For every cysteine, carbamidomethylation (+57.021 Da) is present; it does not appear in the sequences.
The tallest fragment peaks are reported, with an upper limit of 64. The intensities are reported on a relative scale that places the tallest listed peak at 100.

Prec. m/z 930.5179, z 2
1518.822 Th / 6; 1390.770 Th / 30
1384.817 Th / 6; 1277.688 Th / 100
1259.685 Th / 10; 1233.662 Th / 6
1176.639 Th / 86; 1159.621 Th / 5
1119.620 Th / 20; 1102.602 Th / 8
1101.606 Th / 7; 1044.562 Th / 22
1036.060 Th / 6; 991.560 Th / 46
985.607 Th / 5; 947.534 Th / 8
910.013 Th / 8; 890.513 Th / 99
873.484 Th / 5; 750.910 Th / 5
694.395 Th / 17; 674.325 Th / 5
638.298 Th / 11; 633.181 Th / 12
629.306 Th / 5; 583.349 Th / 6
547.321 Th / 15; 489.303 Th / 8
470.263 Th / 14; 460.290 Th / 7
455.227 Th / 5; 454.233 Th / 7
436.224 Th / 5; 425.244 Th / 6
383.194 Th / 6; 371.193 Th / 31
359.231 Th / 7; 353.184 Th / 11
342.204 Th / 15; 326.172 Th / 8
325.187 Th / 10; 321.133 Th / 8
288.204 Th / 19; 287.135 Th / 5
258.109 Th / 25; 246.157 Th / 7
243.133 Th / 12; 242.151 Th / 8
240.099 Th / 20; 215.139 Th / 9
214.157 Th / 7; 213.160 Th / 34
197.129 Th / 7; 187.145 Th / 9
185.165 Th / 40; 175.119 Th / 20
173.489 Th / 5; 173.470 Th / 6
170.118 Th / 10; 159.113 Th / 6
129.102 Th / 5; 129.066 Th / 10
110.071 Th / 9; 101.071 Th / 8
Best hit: VLEQLTGQTPVFSK[+86.0368]AR
Confidence: fairly confident, 90%
Modifications: hydroxyisobutyrylation on K14; Formula: C83H138N22O26; Explained intensity: 76%; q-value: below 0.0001; Organism: Mus musculus; Neutral mass: 1859.021 Da
Interpreted peaks: {"y1": 175.119, "y2": 246.157, "y3": 460.290, "y4": 547.321, "y5": 694.395, "y7": 890.513, "y8": 991.560, "y9": 1119.620, "y10": 1176.639, "y11": 1277.688, "y12": 1390.770, "y13": 1518.822, "b2": 213.160, "b3": 342.204, "b4": 470.263, "b5": 583.349, "y7-NH3": 873.484, "y9-H2O": 1101.606, "y9-NH3": 1102.602, "y10-NH3": 1159.621, "y11-H2O": 1259.685, "y13-H2O²⁺": 750.910, "a2": 185.165, "LT-CO internal": 187.145, "PV internal": 197.129, "QL-CO internal": 214.157, "LT internal": 215.139, "EQ-H2O internal": 240.099, "QL internal": 242.151, "LE internal": 243.133, "EQ internal": 258.109, "TGQ internal": 287.135, "LEQ-H2O internal": 353.184, "LEQ internal": 371.193, "immonium Q": 101.071}

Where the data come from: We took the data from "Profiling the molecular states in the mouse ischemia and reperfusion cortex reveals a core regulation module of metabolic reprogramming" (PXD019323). The sample originates from Mus musculus. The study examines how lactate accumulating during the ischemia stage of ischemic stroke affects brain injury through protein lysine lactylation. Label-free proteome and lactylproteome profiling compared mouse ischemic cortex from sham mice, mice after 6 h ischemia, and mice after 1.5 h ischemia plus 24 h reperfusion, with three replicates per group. Protease: trypsin. Instrument: Q Exactive Plus (fragmentation by HCD).